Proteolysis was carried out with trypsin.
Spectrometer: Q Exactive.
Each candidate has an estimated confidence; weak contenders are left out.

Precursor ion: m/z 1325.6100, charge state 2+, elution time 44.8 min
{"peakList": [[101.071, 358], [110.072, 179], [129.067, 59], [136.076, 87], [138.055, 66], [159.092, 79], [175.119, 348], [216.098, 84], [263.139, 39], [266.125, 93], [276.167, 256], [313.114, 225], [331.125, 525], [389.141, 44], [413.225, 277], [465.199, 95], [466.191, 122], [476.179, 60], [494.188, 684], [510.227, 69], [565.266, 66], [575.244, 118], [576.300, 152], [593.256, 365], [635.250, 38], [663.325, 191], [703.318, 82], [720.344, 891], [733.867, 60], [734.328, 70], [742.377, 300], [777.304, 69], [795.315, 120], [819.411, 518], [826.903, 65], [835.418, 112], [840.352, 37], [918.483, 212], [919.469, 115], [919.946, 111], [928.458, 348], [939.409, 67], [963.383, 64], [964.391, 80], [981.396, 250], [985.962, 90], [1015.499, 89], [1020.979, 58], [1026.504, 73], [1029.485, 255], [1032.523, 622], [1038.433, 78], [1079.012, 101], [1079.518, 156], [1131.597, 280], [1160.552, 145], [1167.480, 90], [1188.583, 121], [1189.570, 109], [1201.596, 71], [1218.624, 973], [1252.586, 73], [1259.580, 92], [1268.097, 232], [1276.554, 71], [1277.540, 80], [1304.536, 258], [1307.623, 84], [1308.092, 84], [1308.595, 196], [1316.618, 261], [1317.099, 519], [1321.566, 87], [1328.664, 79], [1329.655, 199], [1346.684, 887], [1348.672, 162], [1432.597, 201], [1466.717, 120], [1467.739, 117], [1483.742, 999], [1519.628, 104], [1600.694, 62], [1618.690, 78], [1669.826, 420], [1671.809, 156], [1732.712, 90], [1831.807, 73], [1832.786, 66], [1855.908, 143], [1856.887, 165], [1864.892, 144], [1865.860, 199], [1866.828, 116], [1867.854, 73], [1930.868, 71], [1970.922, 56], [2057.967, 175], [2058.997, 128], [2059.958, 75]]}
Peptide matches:
1. DSQYVSDWWHQSVNVVGSYHTR 99%
Chemical formula: C118H164N34O37 | Mass error: +2.2 ppm | Bonds covered: 20 of 21 | Measured neutral mass: 2649.205 Da | Stretches of unproven order: S2-Q3
Fragment annotation: 101.071 (immonium Q); 110.072 (immonium H); 136.076 (immonium Y); 159.092 (immonium W); 175.119 (y1); 216.098 (SQ internal); 263.139 (YV internal); 266.125 (HQ internal); 276.167 (y2); 313.114 (b3-H2O); 331.125 (b3); 413.225 (y3); 465.199 (YVSD internal); 466.191 (a4); 476.179 (b4-H2O); 494.188 (b4); 510.227 (WWH internal); 565.266 (a5); 575.244 (b5-H2O); 576.300 (y4); 593.256 (b5); 663.325 (y5); 703.318 (y6-NH3); 720.344 (y6); 733.867 (y13-NH3^2); 742.377 (y13^2); 777.304 (b7-H2O); 795.315 (b7); 819.411 (y7); 826.903 (y14-NH3^2); 835.418 (y14^2); 918.483 (y8); 919.946 (y15-NH3^2); 928.458 (y15^2); 963.383 (b8-H2O); 981.396 (b8); 985.962 (y16^2); 1015.499 (y9-NH3); 1020.979 (y17-NH3^2); 1029.485 (y17^2); 1032.523 (y9); 1079.012 (y18^2); 1079.518 (y18^2 13C); 1131.597 (y10); 1160.552 (y19^2); 1167.480 (b9); 1201.596 (y11-NH3); 1218.624 (y11); 1259.580 (y21-NH3^2); 1268.097 (y21^2); 1304.536 (b10); 1316.618 (precursor-H2O^2); 1317.099 (precursor-NH3^2); 1328.664 (y12-H2O); 1329.655 (y12-NH3); 1346.684 (y12); 1432.597 (b11); 1466.717 (y13-NH3); 1483.742 (y13); 1519.628 (b12); 1600.694 (b13-H2O); 1618.690 (b13); 1669.826 (y14); 1732.712 (b14); 1831.807 (b15); 1855.908 (y15); 1930.868 (b16); 1970.922 (y16); 2057.967 (y17)